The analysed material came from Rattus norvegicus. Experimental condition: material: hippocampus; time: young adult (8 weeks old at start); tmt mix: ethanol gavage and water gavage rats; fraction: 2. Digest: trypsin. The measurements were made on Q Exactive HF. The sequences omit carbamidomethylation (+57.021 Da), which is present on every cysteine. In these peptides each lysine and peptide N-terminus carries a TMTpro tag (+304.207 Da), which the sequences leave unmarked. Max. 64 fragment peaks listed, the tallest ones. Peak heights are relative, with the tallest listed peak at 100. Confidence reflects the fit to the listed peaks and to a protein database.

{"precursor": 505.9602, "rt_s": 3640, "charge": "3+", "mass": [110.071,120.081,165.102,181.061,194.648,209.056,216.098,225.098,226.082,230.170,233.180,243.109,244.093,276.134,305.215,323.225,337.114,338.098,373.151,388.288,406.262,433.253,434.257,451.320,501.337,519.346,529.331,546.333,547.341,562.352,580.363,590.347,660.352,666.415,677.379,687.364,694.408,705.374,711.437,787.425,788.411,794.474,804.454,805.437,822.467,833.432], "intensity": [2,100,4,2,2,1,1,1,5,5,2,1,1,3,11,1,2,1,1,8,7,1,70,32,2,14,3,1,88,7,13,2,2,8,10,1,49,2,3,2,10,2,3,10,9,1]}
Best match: EIFQNEK
Chance of being right: 0.99
Runners-up: -
Mods: only the fixed ones
Elemental formula: C56[13C]14H112N12[15N]4O20
Monoisotopic mass: 1514.8590 Da
Share of listed intensity explained: 88%
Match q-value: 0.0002
Measured neutral mass: 1514.859 Da
Order taken from the database: none
Peak labels:
120.081	imm F
547.341	b2
434.257	b1
694.408	b3
451.320	y1
519.346	a2
580.363	y2
305.215	cleaved tag
805.437	b4-NH3
677.379	y3-NH3
822.467	b4
666.415	a3
562.352	y2-H2O
406.262	a1
226.082	int. NE-H2O
276.134	int. FQ
529.331	b2-H2O
804.454	b4-H2O
794.474	a4
216.098	int. NE-CO
244.093	int. NE
243.109	int. QN